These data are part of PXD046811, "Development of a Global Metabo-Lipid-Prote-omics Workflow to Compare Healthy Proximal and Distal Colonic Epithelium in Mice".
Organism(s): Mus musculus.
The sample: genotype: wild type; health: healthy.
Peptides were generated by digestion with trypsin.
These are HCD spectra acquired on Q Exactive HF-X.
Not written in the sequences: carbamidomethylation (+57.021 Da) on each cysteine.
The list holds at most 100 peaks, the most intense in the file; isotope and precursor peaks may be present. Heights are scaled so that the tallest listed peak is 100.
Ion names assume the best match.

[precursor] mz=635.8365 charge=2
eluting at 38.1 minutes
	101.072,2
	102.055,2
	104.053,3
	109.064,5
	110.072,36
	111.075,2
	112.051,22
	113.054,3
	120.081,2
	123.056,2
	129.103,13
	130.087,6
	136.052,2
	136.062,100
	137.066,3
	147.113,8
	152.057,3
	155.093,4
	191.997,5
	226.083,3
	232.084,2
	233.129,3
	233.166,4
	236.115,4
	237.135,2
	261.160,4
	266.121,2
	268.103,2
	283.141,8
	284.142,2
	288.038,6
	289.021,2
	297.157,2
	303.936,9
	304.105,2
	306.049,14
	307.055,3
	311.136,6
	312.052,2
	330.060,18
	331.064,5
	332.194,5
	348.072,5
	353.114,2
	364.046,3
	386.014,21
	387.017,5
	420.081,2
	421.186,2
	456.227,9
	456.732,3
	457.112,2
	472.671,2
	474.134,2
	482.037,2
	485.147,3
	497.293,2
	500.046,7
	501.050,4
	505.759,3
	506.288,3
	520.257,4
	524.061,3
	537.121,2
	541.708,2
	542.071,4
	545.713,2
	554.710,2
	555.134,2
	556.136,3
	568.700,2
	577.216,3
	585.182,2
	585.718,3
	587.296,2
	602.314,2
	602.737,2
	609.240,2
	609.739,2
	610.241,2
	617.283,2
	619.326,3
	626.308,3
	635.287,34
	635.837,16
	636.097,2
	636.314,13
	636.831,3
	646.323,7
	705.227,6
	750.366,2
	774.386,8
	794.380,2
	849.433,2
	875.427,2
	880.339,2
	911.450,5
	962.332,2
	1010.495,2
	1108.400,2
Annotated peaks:
imm(Q) 101.072
imm(H) 110.072
imm(H) M+1 111.075
imm(F) 120.081
a2 233.166
b2 261.160
y8++ 456.227
y8++ M+1 456.732
b4 497.293
y9++ 505.759
prec++ 635.837
y6 646.323
y7 774.386
y8 911.450
Leading candidate: FLVHQGSVNNR, probability 99%
Mods: none; Molecular formula: C55H87N19O16; Calculated mass: 1269.6578 Da; Mass error: +0.5 ppm; Explained intensity: 18%; Cleavages seen: 4 of 10; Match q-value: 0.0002; Precursor neutral mass: 1269.658 Da